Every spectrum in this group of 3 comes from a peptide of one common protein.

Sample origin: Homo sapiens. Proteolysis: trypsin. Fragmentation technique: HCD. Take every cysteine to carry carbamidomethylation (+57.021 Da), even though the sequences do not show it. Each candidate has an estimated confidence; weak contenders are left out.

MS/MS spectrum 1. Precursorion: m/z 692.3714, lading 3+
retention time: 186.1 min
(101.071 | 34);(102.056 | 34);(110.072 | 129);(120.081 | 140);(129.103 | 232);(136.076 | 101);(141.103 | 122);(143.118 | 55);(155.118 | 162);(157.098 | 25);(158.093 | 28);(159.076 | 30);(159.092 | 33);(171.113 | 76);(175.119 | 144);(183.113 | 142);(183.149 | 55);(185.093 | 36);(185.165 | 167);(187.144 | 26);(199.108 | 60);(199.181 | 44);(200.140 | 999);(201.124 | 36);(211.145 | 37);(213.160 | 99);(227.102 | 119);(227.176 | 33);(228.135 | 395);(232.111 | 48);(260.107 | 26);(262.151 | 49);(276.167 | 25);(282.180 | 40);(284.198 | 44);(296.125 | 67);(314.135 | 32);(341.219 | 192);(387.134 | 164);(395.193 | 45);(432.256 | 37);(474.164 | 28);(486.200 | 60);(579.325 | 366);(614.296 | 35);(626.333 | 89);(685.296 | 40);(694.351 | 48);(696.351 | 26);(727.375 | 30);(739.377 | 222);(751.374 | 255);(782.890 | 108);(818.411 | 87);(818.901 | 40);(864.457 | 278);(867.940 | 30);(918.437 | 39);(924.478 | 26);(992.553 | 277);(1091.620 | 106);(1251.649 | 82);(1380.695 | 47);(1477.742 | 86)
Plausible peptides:
#1 NILVASPECVKLGDFGLSR - 99%
Fragment annotation:
- y1 +R, 175.119
- y2 +S, 262.151
- y4 +GL, 432.256
- y5 +F, 579.325
- y6 +D, 694.351
- y7 +G, 751.374
- y8 +L, 864.457
- y9 +K, 992.553
- y10 +V, 1091.620
- y11 +C, 1251.649
- y11^2, 626.333
- y12 +E, 1380.695
- y13 +P, 1477.742
- y13^2, 739.377
- y14^2 +S, 782.890
- y15^2 +A, 818.411
- y16^2 +V, 867.940
- b2 +NI, 228.135
- b3 +L, 341.219
- y1-NH3, 158.093
- a2, 200.140
- int. VA-CO, 143.118
- int. SP-CO, 157.098
- int. AS, 159.076
- int. VA, 171.113
- int. LS-H2O, 183.113
- int. SP, 185.093
- int. LV-CO, 185.165
- int. PE-CO, 199.108
- int. IL-CO, 199.181
- int. LS, 201.124
- int. LV, 213.160
- int. PE, 227.102
- int. IL, 227.176
- int. CV-CO, 232.111
- int. CV, 260.107
- int. LVA, 284.198
- int. SPE-H2O, 296.125
- int. SPE, 314.135
- int. PEC, 387.134
- int. SPEC, 474.164
- int. PECV, 486.200
- int. PECVK, 614.296
- immonium E, 102.056
- immonium F, 120.081

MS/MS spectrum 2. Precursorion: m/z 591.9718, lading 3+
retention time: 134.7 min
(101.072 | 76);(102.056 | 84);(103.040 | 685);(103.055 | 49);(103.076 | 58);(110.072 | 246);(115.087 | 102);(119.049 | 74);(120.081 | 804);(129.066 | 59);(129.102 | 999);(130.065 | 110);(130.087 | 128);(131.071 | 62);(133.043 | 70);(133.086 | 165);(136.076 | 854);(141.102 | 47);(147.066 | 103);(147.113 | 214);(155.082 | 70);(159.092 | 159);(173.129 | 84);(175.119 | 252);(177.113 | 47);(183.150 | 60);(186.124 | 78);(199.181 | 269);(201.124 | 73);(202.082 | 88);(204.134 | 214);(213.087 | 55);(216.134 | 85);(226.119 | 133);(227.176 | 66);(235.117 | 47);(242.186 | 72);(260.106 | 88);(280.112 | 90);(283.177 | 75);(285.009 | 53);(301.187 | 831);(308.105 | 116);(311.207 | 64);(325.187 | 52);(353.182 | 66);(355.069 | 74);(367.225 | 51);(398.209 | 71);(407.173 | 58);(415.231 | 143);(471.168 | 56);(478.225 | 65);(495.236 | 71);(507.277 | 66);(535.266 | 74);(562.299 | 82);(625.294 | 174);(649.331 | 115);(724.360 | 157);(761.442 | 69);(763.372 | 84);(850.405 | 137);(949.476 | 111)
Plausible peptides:
#1 ILKVCFYSNSFNPGK - 99%
Fragment annotation:
- y1 +K, 147.113
- y2 +G, 204.134
- y3 +P, 301.187
- y4 +N, 415.231
- y5 +F, 562.299
- y6 +S, 649.331
- y7 +N, 763.372
- y8 +S, 850.405
- b2 +IL, 227.176
- b6, 761.442
- y1-H2O, 129.102
- y1-NH3, 130.087
- y2-H2O, 186.124
- y3-H2O, 283.177
- a2, 199.181
- int. PG, 155.082
- int. SN, 202.082
- int. LK, 242.186
- int. VC, 260.106
- int. CF-CO, 280.112
- int. CF, 308.105
- int. VCF, 407.173
- int. CFY, 471.168
- immonium F, 120.081
- immonium C(cam), 133.043
- immonium Y, 136.076

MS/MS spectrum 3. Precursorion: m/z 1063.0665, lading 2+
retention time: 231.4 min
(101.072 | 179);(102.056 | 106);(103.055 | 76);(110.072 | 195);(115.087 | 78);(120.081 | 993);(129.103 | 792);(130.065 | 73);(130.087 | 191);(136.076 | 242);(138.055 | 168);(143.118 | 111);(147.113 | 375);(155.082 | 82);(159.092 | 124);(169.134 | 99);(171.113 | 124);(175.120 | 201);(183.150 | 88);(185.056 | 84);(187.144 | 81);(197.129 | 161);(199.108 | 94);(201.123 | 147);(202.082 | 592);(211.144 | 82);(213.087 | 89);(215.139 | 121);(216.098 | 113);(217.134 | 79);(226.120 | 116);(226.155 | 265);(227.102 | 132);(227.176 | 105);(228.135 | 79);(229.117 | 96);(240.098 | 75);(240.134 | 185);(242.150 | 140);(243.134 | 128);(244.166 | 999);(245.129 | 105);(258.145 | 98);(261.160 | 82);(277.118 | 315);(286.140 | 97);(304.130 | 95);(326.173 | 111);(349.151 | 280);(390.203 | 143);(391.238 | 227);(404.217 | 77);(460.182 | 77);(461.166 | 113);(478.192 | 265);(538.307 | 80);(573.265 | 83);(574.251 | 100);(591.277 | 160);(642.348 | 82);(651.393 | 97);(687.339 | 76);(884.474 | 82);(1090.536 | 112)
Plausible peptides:
#1 SNFELLEKEVGLDLFFPK - 99%
Fragment annotation:
- y1 +K, 147.113
- y2 +P, 244.166
- y3 +F, 391.238
- y4 +F, 538.307
- y5 +L, 651.393
- b2 +SN, 202.082
- b3 +F, 349.151
- b4 +E, 478.192
- b5 +L, 591.277
- b9, 1090.536
- y1-H2O, 129.103
- y1-NH3, 130.087
- y2-H2O, 226.155
- b2-NH3, 185.056
- b4-H2O, 460.182
- b4-NH3, 461.166
- b5-H2O, 573.265
- b5-NH3, 574.251
- b6-NH3, 687.339
- int. GL-CO, 143.118
- int. GL, 171.113
- int. EV-CO, 201.123
- int. EL-CO, 215.139
- int. FP-CO, 217.134
- int. LL, 227.176
- int. EV, 229.117
- int. EK-H2O, 240.134
- int. EL, 243.134
- int. FP, 245.129
- int. EK, 258.145
- int. LF, 261.160
- int. FE, 277.118
- int. EVG, 286.140
- int. FEL, 390.203
- immonium E, 102.056
- immonium F, 120.081

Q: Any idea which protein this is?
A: Protein-tyrosine kinase 2-beta (PTK2B, Q14289).

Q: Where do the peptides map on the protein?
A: ILKVCFYSNSFNPGK (40-54), SNFELLEKEVGLDLFFPK (199-216), NILVASPECVKLGDFGLSR (554-572).

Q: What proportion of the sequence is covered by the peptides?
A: Covered: 52 of 1009 residues = 5%.